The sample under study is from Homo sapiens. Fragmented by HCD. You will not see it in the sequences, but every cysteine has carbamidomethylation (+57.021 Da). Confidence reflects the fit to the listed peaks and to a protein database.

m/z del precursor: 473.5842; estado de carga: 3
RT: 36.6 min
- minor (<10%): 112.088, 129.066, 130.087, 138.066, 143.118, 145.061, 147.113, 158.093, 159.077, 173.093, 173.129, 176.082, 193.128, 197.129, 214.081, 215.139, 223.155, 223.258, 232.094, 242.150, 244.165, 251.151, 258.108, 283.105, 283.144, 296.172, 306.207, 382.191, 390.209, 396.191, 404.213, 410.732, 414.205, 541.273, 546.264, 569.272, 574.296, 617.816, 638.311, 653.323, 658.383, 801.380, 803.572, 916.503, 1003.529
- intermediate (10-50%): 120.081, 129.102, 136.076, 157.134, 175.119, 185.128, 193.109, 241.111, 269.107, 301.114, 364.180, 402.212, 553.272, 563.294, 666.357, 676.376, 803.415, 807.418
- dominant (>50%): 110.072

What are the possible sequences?
LASGSSIHLYNTR (near certain)

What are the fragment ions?
y1 175.119
y3 390.209
y4 553.272
y5 666.357
y6 803.415
y6^2+ 402.212
y7 916.503
y8 1003.529
y10^2+ 574.296
y11^2+ 617.816
b2 185.128
y1-NH3 158.093
b11-H2O^2+ 563.294
a2 157.134
a3 244.165
int(SG) 145.061
int(AS) 159.077
int(SGS-H2O) 214.081
int(IH-CO) 223.155
int(SGS) 232.094
int(IH) 251.151
imm. H 110.072
imm. R-NH3 112.088
imm. Y 136.076

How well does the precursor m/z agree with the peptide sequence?
The calculated m/z comes out at 473.5844, for an error of -0.4 ppm.

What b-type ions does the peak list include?
b2.